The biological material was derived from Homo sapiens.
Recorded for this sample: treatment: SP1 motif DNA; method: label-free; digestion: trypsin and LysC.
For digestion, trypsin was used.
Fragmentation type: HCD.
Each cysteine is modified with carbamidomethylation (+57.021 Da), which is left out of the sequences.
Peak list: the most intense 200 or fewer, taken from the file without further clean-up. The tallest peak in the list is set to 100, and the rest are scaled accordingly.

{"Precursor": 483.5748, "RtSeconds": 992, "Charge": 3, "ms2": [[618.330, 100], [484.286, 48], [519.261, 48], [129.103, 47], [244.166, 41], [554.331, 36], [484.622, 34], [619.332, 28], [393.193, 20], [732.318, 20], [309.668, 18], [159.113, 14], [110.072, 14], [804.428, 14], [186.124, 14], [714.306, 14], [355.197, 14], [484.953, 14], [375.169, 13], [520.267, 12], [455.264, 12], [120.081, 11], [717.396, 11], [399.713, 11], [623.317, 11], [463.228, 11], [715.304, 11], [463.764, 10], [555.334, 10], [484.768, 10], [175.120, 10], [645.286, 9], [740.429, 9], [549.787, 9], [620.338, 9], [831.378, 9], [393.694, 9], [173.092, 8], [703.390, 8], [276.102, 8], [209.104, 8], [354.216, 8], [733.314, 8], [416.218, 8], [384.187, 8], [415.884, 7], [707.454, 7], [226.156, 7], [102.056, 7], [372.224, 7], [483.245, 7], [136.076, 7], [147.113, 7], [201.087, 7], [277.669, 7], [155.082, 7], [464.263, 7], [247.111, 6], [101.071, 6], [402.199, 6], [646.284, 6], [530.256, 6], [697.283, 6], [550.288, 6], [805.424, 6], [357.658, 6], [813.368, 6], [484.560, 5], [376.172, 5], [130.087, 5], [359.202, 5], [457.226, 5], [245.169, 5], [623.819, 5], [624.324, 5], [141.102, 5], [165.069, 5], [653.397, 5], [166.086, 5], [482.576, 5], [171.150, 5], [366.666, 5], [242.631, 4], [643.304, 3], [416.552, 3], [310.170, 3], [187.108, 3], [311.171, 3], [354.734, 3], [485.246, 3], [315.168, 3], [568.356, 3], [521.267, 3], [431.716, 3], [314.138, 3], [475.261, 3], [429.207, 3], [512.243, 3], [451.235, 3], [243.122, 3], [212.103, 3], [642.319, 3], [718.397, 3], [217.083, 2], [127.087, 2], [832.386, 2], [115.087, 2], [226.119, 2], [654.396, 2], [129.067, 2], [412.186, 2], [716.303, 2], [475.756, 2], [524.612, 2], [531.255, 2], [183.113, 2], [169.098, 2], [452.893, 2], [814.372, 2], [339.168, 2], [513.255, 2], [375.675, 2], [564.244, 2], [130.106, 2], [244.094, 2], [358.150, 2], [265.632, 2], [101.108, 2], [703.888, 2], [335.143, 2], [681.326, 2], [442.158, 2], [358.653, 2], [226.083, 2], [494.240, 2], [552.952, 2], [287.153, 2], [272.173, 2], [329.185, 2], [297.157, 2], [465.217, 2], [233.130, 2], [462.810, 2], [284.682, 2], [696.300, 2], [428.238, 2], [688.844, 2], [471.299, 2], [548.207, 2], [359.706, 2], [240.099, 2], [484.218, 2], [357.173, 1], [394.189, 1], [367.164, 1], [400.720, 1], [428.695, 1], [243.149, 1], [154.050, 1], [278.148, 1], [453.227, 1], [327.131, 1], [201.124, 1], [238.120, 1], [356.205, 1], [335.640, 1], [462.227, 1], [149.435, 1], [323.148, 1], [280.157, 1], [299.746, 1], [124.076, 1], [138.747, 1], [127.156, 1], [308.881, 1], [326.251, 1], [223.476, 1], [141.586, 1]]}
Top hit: GKENTDSVVM[Oxidation]QPK, 0.99
Mods: oxidation on M10 | Formula: C59H101N17O23S | Monoisotopic mass: 1447.6977 Da | Mass error: +3.4 ppm | Share of listed intensity explained: 58% | Source protein: CCAAT/enhancer-binding protein zeta (CEBPZ, Q03701) | Measured neutral mass: 1447.703 Da
Ions assigned: 101.071 = immonium Q, 101.108 = immonium K, 102.056 = immonium E, 129.103 = y1-H2O, 130.087 = y1-NH3, 130.106 = y1-H2O isotope, 147.113 = y1, 159.113 = internal-SV-CO, 169.098 = b2-NH3, 186.124 = b2, 187.108 = internal-SV, 217.083 = internal-TD, 226.083 = internal-EN-H2O, 226.119 = internal-QP, 226.156 = y2-H2O, 244.094 = internal-EN, 244.166 = y2, 245.169 = y2 isotope, 247.111 = internal-VM[Oxidation], 265.632 = b5^2+, 276.102 = internal-M[Oxidation]Q, 277.669 = y5-CH4SO^2+, 297.157 = b3-H2O, 309.668 = y5^2+, 310.170 = y5^2+ isotope, 314.138 = b6-H2O^2+, 315.168 = b3, 323.148 = b6^2+, 354.216 = y3-H2O, 355.197 = y3-NH3, 357.658 = b7-H2O^2+, 358.150 = b7-NH3^2+, 358.653 = b7-NH3^2+ isotope, 359.202 = y6^2+, 359.706 = y6^2+ isotope, 366.666 = b7^2+, 367.164 = b7^2+ isotope, 372.224 = y3, 375.169 = internal-VM[Oxidation]Q, 376.172 = internal-VM[Oxidation]Q isotope, 412.186 = b4-NH3, 429.207 = b4, 455.264 = y4-CH4SO, 512.243 = b5-H2O, 519.261 = y4, 520.267 = y4 isotope, 521.267 = y4 2nd isotope, 530.256 = b5, 531.255 = b5 isotope, 554.331 = y5-CH4SO, 555.334 = y5-CH4SO isotope, 618.330 = y5, 619.332 = y5 isotope, 620.338 = y5 2nd isotope, 645.286 = b6, 646.284 = b6 isotope, 653.397 = y6-CH4SO, 654.396 = y6-CH4SO isotope, 714.306 = b7-H2O, 715.304 = b7-H2O isotope, 716.303 = b7-H2O 2nd isotope, 717.396 = y6, 718.397 = y6 isotope, 732.318 = b7, 740.429 = y7-CH4SO, 804.428 = y7, 805.424 = y7 isotope, 813.368 = b8-H2O, 814.372 = b8-H2O isotope, 831.378 = b8, 832.386 = b8 isotope